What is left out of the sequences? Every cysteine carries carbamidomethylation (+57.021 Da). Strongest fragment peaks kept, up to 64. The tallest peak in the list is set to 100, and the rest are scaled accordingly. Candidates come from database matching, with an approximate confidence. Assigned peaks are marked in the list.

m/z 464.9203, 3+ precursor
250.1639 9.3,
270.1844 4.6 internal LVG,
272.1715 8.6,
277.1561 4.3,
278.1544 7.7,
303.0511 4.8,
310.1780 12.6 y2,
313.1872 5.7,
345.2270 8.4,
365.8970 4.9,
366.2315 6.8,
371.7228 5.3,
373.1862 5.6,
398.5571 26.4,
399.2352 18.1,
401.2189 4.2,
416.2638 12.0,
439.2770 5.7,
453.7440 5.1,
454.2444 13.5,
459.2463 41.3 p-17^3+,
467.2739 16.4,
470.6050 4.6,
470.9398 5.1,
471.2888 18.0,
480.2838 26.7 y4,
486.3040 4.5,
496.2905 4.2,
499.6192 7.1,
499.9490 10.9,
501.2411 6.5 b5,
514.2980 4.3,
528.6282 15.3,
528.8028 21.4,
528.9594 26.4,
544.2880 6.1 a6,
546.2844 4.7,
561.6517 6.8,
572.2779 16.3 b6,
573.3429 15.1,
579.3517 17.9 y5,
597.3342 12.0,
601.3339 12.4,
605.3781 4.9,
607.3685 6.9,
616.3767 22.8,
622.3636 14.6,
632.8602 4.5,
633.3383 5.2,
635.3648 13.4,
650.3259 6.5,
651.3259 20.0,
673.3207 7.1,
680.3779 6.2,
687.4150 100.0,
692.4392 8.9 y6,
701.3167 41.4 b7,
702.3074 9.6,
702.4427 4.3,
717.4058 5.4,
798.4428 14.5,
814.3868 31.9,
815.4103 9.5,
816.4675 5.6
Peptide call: TREGGAELVGLYK
Posterior probability: 0.99
PTMs: none
Elemental formula: C61H101N17O20
Mass error: -1.3 ppm
Intensity explained: 22%
Bond coverage: 6 of 12
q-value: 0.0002
From protein: Malate dehydrogenase (mdh, Q6ZZC6)
Protein positions: 215-227
Neutral mass: 1391.739 Da
Probable co-eluting peptide: LQASLAGLR, charge 2, m/z 464.78; its peaks: b3 313.1872, y3 345.2270, y4 416.2638, y6 616.3767, y7 687.4150

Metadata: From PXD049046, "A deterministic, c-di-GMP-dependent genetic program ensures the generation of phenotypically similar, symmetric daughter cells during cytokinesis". The material is from Myxococcus xanthus. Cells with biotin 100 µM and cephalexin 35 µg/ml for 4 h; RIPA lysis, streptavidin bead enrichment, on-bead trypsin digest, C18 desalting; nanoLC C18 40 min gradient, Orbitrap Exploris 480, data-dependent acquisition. Experimental condition: material: cells; treatment: biotin 100 µM and cephalexin 35 µg/ml; time: 4 h; medium: 1% CTT liquid medium; extract: streptavidin enrichment of biotinylated proteins, on-bead tryptic digest. Cleavage enzyme: trypsin. Fragmentation was carried out by HCD, with Orbitrap Exploris 480 as the instrument.